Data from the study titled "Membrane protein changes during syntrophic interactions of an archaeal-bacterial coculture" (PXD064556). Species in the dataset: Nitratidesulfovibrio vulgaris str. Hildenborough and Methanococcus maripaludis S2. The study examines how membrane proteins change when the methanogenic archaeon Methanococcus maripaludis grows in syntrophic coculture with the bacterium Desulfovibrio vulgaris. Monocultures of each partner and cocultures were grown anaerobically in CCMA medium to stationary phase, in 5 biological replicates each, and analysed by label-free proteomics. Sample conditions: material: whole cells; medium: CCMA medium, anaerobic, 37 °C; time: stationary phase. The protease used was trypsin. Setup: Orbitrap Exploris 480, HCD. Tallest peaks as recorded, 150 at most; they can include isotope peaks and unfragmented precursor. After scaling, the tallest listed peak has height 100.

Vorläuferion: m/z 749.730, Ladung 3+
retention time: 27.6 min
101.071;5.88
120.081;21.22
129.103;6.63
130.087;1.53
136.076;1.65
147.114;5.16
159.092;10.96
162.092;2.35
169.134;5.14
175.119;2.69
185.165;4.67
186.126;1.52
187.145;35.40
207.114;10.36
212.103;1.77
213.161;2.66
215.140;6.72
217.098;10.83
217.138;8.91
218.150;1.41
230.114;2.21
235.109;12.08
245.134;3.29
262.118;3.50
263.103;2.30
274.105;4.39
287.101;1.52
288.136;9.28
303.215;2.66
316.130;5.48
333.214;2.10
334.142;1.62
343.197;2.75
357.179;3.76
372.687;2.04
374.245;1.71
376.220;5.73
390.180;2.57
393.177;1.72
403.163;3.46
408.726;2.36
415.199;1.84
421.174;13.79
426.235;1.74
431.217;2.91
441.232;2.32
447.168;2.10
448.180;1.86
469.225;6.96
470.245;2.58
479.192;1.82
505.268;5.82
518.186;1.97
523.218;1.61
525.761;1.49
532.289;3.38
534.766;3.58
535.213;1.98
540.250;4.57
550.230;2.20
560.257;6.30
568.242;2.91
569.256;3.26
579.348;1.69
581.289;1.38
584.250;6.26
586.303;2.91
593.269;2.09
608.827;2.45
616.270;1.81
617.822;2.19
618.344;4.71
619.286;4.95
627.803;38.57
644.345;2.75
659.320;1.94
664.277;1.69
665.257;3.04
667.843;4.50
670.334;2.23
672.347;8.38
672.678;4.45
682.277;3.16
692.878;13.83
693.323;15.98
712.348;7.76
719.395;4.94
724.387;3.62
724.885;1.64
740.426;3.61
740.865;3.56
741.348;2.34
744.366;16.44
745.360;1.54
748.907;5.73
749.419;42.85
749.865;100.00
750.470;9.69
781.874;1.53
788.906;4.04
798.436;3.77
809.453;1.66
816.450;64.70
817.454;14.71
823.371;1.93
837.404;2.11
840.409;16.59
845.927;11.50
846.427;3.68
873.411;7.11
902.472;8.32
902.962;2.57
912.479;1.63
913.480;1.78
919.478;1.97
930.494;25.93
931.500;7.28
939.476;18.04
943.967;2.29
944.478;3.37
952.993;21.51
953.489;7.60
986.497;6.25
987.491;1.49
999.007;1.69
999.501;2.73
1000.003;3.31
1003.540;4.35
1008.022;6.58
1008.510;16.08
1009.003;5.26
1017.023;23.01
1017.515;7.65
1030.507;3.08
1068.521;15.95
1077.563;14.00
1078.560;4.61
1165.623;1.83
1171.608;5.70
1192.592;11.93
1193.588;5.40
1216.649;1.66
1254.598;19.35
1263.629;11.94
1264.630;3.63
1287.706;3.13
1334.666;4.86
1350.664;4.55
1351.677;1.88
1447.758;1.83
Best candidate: TIQTLNELYGKIEPDNDRK
Probability correct: 99%
Mods: none
Theoretical neutral mass: 2246.1543 Da
Backbone bonds with an ion: 14 of 18
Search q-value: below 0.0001
Source protein: Phosphate acetyltransferase (pta, Q726S7)
Location: 326-344
Organism: Nitratidesulfovibrio vulgaris
Precursor neutral mass: 2246.168 Da
Order not fixed by the main ion series: T1-I2, G10-K11, P14-D15, N16-D17
Annotation: 147.114 y(1)+ | 303.215 y(2)+ | 532.289 y(4)+ | 744.366 y(6)+ | 372.687 y(6)++ | 873.411 y(7)+ | 986.497 y(8)+ | 1171.608 y(10)+ | 586.303 y(10)++ | 1334.666 y(11)+ | 667.843 y(11)++ | 1447.758 y(12)+ | 724.387 y(12)++ | 788.906 y(13)++ | 845.927 y(14)++ | 902.472 y(15)++ | 952.993 y(16)++ | 1017.023 y(17)++ | 215.140 b(2)+ | 343.197 b(3)+ | 129.103 y(1)-H2O+ | 130.087 y(1)-NH3+ | 659.320 y(11)-NH3++ | 837.404 y(14)-NH3++ | 944.478 y(16)-NH3++ | 1008.022 y(17)-H2O++ | 1008.510 y(17)-NH3++ | 426.235 b(4)-H2O+ | 187.145 a(2)+ | 357.179 internal-LNE | 101.071 Imm-Q | 136.076 Imm-Y | 724.885 y(12)++ 13C | 846.427 y(14)++ 13C | 953.489 y(16)++ 13C | 1009.003 y(17)-NH3++ 13C
Probable co-eluting peptide: LMWEVQKDMYR/2 at m/z 749.87, with 175.119 y(1)+ | 245.134 b(2)+ | 469.225 y(3)+ | 560.257 b(4)+ | 584.250 y(4)+ | 712.348 y(5)+ | 840.409 y(6)+ | 939.476 y(7)+ | 1030.507 b(8)+ | 1068.521 y(8)+ | 1254.598 y(9)+